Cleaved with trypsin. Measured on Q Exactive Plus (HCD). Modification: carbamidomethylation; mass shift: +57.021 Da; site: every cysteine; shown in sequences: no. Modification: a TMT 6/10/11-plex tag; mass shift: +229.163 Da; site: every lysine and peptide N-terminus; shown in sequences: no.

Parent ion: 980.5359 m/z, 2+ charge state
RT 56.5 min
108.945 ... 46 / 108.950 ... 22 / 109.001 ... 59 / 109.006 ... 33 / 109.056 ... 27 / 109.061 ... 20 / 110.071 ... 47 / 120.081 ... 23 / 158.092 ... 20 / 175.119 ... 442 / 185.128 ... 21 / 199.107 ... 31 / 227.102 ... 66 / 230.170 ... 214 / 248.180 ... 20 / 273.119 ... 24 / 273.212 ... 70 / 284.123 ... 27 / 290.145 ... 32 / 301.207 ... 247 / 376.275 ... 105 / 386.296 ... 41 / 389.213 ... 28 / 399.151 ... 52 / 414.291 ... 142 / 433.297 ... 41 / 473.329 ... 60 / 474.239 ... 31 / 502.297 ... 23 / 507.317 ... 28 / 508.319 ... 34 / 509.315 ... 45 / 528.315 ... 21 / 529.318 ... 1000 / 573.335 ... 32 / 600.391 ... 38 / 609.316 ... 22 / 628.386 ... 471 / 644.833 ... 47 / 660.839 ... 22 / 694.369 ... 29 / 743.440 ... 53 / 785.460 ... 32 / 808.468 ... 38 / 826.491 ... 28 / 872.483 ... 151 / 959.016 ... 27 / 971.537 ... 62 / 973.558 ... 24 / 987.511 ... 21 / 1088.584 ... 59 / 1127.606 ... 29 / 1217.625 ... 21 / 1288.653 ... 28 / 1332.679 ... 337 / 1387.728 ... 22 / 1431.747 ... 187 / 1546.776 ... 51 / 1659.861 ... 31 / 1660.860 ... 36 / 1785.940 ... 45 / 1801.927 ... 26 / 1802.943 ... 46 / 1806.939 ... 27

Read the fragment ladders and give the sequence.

The neutral mass is 1959.057 Da for the 2+ precursor at m/z 980.5359.

Reading the y ions from the C-terminus, with water plus a proton (19.018) as the start:
y1 175.119: +156.101 = R
y2 290.145: +115.026 = D
y3 389.213: +99.068 = V
y4 502.297: +113.084 = L/I
y5 573.335: +71.038 = A
y7 743.440: +170.105 = a gap (could be A + V, or G + L/I, in either order)
y8 872.483: +129.043 = E
y9 987.511: +115.028 = D
y? 1332.679: +345.168 = an unread stretch
y? 1431.747: +99.068 = V
y? 1546.776: +115.029 = D
y? 1659.861: +113.085 = L/I
Between the last y ion and the whole peptide (MH+): 300.20 = A with the terminal +229.16

Start at 1.007 (a proton) and follow the b series from the N-terminus:
b1 301.207: +300.200 = A with the terminal +229.16
b2 414.291: +113.084 = L/I
b3 529.318: +115.027 = D
b4 628.386: +99.068 = V
b6 826.491: +198.105 = a gap (could be P + T, in either order)
b7 973.558: +147.067 = F
b8 1088.584: +115.026 = D
b9 1217.625: +129.041 = E
b10 1288.653: +71.028 = A
b11 1387.728: +99.075 = V
b? 1785.940: +398.212 = an unread stretch
MH+ - H2O - last b ion: 156.11 = R

These steps get as far as ALDV[198.105 Da]FDEAVALVDR, leaving the gaps open. L = Leu or Ile.

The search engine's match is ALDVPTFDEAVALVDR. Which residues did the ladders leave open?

The gap of 198.105 is PT, calculated 198.100.
The peptide's calculated mass is 1959.052 Da.

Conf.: firm, 99%
Ions assigned:
120.081,imm(F)
158.092,y1-NH3
175.119,y1
185.128,internal AL
199.107,internal PT
230.170,whole tag
273.119,y2-NH3
273.212,a1
290.145,y2
301.207,b1
386.296,a2
389.213,y3
414.291,b2
502.297,y4
529.318,b3
573.335,y5
600.391,a4
609.316,y11-H2O²⁺
628.386,b4
743.440,y7
808.468,b6-H2O
826.491,b6
872.483,y8
973.558,b7
987.511,y9
1088.584,b8
1217.625,b9
1288.653,b10
1332.679,y12
1387.728,b11
1431.747,y13
1546.776,y14
1659.861,y15
1660.860,y15+i
1785.940,b15